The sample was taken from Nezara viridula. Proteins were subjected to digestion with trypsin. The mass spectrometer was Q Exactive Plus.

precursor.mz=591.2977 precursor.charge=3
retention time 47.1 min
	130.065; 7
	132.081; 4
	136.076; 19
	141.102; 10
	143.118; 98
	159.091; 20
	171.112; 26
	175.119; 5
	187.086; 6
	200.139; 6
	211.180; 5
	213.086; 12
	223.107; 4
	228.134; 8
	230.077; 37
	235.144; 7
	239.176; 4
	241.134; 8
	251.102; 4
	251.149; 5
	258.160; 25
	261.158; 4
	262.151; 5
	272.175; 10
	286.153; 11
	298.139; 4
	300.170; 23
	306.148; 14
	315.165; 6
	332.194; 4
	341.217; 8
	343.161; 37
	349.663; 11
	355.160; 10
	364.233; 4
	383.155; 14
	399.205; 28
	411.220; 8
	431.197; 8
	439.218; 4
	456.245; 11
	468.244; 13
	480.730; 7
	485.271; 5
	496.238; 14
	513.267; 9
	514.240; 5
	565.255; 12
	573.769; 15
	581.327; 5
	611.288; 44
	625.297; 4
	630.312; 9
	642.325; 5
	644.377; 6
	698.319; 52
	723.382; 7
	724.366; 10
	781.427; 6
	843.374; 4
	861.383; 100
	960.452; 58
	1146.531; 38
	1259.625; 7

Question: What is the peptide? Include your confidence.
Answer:
1) GLDNLLWVYSPDHSR (confidence 99%)

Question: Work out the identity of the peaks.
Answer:
175.119	y1
262.151	y2
399.205	y3
514.240	y4
611.288	y5
306.148	y5(2+)
698.319	y6
349.663	y6(2+)
861.383	y7
431.197	y7(2+)
960.452	y8
480.730	y8(2+)
1146.531	y9
573.769	y9(2+)
1259.625	y10
630.312	y10(2+)
171.112	b2
513.267	b5
843.374	y7-H2O
565.255	y9-NH3(2+)
383.155	b4-NH3
496.238	b5-NH3
143.118	a2
485.271	a5
200.139	internal NL-CO
213.086	internal PD
223.107	internal YS-CO
228.134	internal NL
230.077	internal DN
251.102	internal YS
258.160	internal WV-CO
272.175	internal LW-CO
286.153	internal WV
300.170	internal LW
341.217	internal NLL
343.161	internal LDN
456.245	internal LDNL
136.076	Imm-Y
159.091	Imm-W

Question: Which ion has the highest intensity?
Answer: The identity of the m/z 861.383 peak is y7: the last 7 residues (YSPDHSR), charge 1+.

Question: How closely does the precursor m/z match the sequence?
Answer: Computed m/z 591.2969, giving +1.3 ppm error.